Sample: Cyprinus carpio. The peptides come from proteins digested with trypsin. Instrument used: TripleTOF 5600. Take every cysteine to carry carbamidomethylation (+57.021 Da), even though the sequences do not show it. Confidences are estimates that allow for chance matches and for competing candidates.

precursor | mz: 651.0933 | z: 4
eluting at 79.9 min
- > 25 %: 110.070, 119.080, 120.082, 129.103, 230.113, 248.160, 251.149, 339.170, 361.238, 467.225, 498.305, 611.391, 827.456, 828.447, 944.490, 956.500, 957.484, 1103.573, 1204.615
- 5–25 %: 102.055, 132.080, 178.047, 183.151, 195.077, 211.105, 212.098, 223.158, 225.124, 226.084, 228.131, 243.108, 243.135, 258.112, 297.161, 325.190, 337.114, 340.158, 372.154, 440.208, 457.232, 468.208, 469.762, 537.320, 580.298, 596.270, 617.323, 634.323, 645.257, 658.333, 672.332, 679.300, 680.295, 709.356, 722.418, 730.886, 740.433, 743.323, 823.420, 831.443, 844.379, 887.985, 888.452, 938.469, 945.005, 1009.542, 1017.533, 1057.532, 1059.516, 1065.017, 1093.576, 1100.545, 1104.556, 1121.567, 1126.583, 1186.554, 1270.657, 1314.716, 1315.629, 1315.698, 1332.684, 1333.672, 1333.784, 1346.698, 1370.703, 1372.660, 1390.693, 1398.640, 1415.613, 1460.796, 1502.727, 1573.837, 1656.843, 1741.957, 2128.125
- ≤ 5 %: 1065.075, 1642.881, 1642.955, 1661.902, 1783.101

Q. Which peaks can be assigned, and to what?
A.
mz,ion
230.113,b2
956.500,y8
498.305,y4
827.456,y7
120.082,immonium F
251.149,internal-IH
110.070,immonium H
611.391,y5
467.225,internal-SEIH
1204.615,y10
361.238,y3
129.103,y1-H2O
1103.573,y9
248.160,y2
372.154,internal-NQE
1332.684,y11
243.108,internal-NQ
102.055,immonium E
887.985,y15(2+)
1460.796,y12
440.208,b4-NH3
225.124,internal-EI-H2O
457.232,b4
658.333,y11-NH3(2+)
740.433,y6
243.135,internal-EI
730.886,y12(2+)
722.418,y6-H2O
325.190,b3-H2O
1315.629,y11-NH3
1121.567,y19-NH3(2+)
2128.125,y18-NH3
823.420,b14(2+)
1573.837,y13
1642.881,y14-H2O

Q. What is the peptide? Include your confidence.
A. TQLNQEINSLKQTFESEIHITK
Assignment confidence: near certain, 99%

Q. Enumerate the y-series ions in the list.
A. y2, y3, y4, y5, y6, y7, y8, y9, y10, y11, y12, y13 and y15.

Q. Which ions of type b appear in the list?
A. b2, b4 and b14.

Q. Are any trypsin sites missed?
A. Yes, 1: after K11.